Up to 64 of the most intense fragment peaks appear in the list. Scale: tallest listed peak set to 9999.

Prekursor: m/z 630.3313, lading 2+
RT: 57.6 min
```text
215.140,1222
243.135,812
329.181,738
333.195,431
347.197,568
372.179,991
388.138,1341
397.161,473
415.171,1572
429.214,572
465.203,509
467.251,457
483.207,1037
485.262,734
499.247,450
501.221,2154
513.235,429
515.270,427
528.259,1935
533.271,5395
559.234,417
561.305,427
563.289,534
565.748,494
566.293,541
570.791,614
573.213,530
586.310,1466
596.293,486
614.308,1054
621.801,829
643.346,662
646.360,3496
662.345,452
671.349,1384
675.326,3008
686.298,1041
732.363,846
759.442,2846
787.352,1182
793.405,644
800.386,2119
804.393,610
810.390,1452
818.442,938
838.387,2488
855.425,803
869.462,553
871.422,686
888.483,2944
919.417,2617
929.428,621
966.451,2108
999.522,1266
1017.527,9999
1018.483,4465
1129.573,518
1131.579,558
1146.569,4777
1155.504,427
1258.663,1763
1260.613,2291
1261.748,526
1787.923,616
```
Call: IEEELLWEAK (confidence 99%)
PTMs: none; Precursor error: +2.8 ppm; Share of listed intensity explained: 49%; Order not shown by the fragments: E8-K10
Peak labels:
a(2)	215.14
b(2)	243.14
y(3)-H2O	329.18
y(3)	347.20
b(3)	372.18
internal-EEE	388.14
internal-LWE	429.21
b(4)-H2O	483.21
internal-EELL	485.26
b(4)	501.22
y(4)-H2O	515.27
y(4)	533.27
a(5)	586.31
b(5)-H2O	596.29
b(5)	614.31
y(5)	646.36
y(6)	759.44
y(7)	888.48
y(8)-H2O	999.52
y(8)	1017.53
y(9)	1146.57

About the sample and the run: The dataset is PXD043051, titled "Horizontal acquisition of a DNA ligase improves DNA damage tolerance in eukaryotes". The sample material stems from Adineta vaga. Soluble protein extraction by Dounce lysis, dialysis, FASP tryptic digestion, nanoUHPLC (C18 25 cm) on timsTOF Pro (Bruker) nanoLC-MS/MS. Recorded for this sample: material: whole animal soluble protein extract. The peptides result from digestion with trypsin. Spectra from timsTOF Pro.